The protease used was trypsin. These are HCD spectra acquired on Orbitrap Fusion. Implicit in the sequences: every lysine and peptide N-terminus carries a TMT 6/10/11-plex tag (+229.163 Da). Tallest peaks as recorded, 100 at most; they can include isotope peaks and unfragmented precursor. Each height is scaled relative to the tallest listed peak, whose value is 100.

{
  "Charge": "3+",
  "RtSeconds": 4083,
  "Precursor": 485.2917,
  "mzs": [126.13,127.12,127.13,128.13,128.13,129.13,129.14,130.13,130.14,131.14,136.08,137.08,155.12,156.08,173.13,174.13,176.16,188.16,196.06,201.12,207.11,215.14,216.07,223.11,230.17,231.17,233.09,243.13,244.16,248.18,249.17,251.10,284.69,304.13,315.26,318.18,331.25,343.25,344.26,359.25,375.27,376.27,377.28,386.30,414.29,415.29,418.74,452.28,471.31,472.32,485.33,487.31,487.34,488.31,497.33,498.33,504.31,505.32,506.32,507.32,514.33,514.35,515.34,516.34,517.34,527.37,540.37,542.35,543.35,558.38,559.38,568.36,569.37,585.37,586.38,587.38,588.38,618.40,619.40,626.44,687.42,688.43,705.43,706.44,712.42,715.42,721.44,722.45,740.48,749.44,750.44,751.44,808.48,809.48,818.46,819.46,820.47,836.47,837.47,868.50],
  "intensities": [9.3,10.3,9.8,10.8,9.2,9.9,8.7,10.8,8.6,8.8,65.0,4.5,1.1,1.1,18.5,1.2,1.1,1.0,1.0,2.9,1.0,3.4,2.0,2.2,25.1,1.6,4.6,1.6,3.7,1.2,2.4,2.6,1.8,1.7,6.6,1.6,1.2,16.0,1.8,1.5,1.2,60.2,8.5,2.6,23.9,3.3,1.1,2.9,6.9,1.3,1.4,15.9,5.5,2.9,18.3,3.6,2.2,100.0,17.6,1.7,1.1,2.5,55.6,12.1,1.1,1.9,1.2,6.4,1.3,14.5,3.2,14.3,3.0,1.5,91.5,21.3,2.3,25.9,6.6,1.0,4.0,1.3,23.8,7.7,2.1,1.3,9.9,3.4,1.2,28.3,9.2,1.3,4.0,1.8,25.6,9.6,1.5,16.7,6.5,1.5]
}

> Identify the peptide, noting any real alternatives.
#1 LATAYSLEK	99%

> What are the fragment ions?
ion	m/z
tag reporter	126.13
tag reporter	127.12
tag reporter	127.13
tag reporter	128.13
tag reporter	128.13
tag reporter	129.13
tag reporter	129.14
tag reporter	130.13
tag reporter	130.14
tag reporter	131.14
imm(Y)	136.08
imm(Y) iso1	137.08
internal SL-CO	173.13
internal SL-CO iso1	174.13
internal SL	201.12
internal LE-CO	215.14
internal YS-CO	223.11
tag ion	230.17
tag ion iso1	231.17
internal YS-H2O	233.09
internal LE	243.13
y2-H2O 2+	244.16
internal YS	251.10
a1	315.26
b1	343.25
b1 iso1	344.26
y1-NH3	359.25
y1	376.27
y1 iso1	377.28
a2	386.30
b2	414.29
b2 iso1	415.29
y2-H2O	487.31
a3	487.34
y2-H2O iso1	488.31
b3-H2O	497.33
b3-H2O iso1	498.33
y2	505.32
y2 iso1	506.32
y2 iso2	507.32
b3	515.34
b3 iso1	516.34
b3 iso2	517.34
a4	558.38
a4 iso1	559.38
b4-H2O	568.36
b4-H2O iso1	569.37
b4	586.38
b4 iso1	587.38
b4 iso2	588.38
y3	618.40
y3 iso1	619.40
y4-H2O	687.42
y4-H2O iso1	688.43
y4	705.43
y4 iso1	706.44
a5	721.44
a5 iso1	722.45
b5	749.44
b5 iso1	750.44
b5 iso2	751.44
a6	808.48
a6 iso1	809.48
b6-H2O	818.46
b6-H2O iso1	819.46
b6-H2O iso2	820.47
b6	836.47
b6 iso1	837.47
y5	868.50

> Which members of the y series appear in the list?
y1, y2, y3, y4 and y5.

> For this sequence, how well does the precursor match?
The m/z calculates to 485.2937, so the error is -4.2 ppm.

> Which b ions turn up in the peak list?
b1, b2, b3, b4, b5 and b6.